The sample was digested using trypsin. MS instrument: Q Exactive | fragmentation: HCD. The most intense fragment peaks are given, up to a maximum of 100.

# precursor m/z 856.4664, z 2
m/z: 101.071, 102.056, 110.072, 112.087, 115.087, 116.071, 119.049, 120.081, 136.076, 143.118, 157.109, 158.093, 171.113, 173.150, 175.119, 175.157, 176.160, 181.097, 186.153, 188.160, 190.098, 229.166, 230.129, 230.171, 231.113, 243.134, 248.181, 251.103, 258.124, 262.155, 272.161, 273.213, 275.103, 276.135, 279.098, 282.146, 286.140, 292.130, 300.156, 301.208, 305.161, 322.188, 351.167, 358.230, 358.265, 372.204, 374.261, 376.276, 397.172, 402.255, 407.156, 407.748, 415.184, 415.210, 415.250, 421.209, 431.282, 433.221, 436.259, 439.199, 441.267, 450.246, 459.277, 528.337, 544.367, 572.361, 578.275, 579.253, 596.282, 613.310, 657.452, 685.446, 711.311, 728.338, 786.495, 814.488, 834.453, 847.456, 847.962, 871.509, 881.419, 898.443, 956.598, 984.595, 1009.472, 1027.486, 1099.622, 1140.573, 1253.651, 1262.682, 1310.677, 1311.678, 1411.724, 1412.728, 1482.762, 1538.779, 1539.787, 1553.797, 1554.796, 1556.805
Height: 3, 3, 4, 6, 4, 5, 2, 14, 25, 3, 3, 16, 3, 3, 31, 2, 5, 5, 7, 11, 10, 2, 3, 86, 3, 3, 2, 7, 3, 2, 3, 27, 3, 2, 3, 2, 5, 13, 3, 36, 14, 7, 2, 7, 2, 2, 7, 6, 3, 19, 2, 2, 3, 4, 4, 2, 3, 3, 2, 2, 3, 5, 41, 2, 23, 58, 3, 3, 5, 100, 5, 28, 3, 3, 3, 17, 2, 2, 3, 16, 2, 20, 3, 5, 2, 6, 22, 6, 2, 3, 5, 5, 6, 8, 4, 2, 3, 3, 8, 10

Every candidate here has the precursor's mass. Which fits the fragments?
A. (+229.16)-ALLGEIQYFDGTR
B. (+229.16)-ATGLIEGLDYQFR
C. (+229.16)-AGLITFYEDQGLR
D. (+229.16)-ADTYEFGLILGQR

Answer: B, (+229.16)-ATGLIEGLDYQFR. The b and y ion matches total 3 for A, 21 for B, 6 for C and 3 for D.

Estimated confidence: 99%
Ions assigned:
101.07  imm Q
102.06  imm E
112.09  imm R-NH3
120.08  imm F
136.08  imm Y
143.12  internal-GL-CO
157.11  y1-H2O
158.09  y1-NH3
171.11  internal-GL
175.12  y1
230.17  tag ion
243.13  internal-IE
251.10  internal-DY-CO
272.16  internal-TGL
273.21  a1
276.14  internal-QF
279.10  internal-DY
282.15  internal-IEG-H2O
286.14  internal-GLD
292.13  internal-YQ
300.16  internal-IEG
301.21  b1
305.16  y2-NH3
322.19  y2
374.26  a2
402.26  b2
407.16  internal-DYQ
415.18  internal-EGLD
431.28  a3
433.22  y3-NH3
439.20  internal-YQF
441.27  b3-H2O
450.25  y3
459.28  b3
544.37  a4
572.36  b4
596.28  y4-NH3
613.31  y4
657.45  a5
685.45  b5
711.31  y5-NH3
728.34  y5
786.50  a6
814.49  b6
847.46  precursor-H2O 2+
847.96  precursor-H2O 2+ 13C
871.51  b7
881.42  y7-NH3
898.44  y7
956.60  a8
984.60  b8
1009.47  y8-H2O
1027.49  y8
1099.62  b9
1140.57  y9
1253.65  y10
1262.68  b10
1310.68  y11
1311.68  y11 13C
1411.72  y12
1412.73  y12 13C